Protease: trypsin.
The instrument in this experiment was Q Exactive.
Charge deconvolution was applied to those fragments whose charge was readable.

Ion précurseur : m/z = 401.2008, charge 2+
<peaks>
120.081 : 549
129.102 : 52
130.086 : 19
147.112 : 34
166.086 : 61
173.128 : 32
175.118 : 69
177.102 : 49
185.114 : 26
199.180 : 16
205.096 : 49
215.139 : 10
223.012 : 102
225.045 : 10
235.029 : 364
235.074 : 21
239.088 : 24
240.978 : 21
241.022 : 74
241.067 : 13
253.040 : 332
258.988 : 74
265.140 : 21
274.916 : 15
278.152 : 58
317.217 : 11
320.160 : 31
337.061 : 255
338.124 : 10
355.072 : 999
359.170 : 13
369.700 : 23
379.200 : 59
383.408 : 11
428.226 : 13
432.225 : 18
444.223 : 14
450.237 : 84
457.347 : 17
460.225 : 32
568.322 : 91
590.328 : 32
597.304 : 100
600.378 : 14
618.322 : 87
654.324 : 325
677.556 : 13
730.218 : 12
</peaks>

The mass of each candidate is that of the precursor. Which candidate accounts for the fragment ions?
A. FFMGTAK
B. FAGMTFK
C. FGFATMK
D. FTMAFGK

C, i.e. FGFATMK.

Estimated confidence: 99%
Peak annotations: 120.081 -> immonium F | 129.102 -> y1-H2O | 130.086 -> y1-NH3 | 147.112 -> y1 | 177.102 -> a2 | 205.096 -> b2 | 278.152 -> y2 | 320.160 -> FAT internal | 379.200 -> y3 | 432.225 -> y4-H2O | 450.237 -> y4 | 597.304 -> y5 | 654.324 -> y6